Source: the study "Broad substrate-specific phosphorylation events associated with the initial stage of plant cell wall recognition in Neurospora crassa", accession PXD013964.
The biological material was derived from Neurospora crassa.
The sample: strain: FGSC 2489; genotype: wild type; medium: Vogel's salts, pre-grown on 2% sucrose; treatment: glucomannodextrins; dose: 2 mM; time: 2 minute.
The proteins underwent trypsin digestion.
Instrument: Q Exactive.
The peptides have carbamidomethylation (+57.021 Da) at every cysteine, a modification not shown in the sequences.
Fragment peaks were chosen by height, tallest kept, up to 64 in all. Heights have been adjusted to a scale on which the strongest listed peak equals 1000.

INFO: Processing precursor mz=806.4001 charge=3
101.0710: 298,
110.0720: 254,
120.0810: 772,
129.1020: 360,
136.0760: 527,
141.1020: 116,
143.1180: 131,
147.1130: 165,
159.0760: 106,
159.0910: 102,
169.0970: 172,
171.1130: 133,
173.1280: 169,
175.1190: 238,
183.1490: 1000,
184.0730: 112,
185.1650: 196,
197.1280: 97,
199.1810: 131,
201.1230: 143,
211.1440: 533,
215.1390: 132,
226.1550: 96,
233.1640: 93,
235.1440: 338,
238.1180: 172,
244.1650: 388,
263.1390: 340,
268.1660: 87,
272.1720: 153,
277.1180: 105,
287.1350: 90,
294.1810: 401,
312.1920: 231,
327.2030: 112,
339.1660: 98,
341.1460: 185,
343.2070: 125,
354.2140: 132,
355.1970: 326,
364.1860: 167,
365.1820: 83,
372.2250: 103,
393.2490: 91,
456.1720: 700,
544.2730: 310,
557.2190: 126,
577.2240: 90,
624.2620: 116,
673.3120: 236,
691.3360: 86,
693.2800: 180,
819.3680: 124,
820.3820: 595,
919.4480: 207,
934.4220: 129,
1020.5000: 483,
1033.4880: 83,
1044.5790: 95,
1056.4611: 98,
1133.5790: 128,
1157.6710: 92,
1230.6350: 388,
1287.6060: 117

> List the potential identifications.
VYTPAGDDPASIPITVFEGDQPK, 0.99

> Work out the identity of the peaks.
101.0710 → immonium Q
120.0810 → immonium F
129.1020 → y1-H2O
136.0760 → immonium Y
141.1020 → PA-CO internal
147.1130 → y1
159.0760 → AS internal
169.0970 → PA internal
173.1280 → SI-CO internal
183.1490 → IP-CO internal
197.1280 → IT-H2O internal
201.1230 → SI internal
211.1440 → IP internal
215.1390 → IT internal
226.1550 → y2-H2O
235.1440 → a2
244.1650 → y2
263.1390 → b2
277.1180 → FE internal
294.1810 → PIT-H2O internal
312.1920 → PIT internal
341.1460 → DQP internal
354.2140 → y3-H2O
355.1970 → y3-NH3
364.1860 → b3
372.2250 → y3
456.1720 → PAGDD internal
544.2730 → y5
673.3120 → y6
820.3820 → y7
919.4480 → y8
1020.5000 → y9
1056.4611 → b11-H2O
1133.5790 → y10
1230.6350 → y11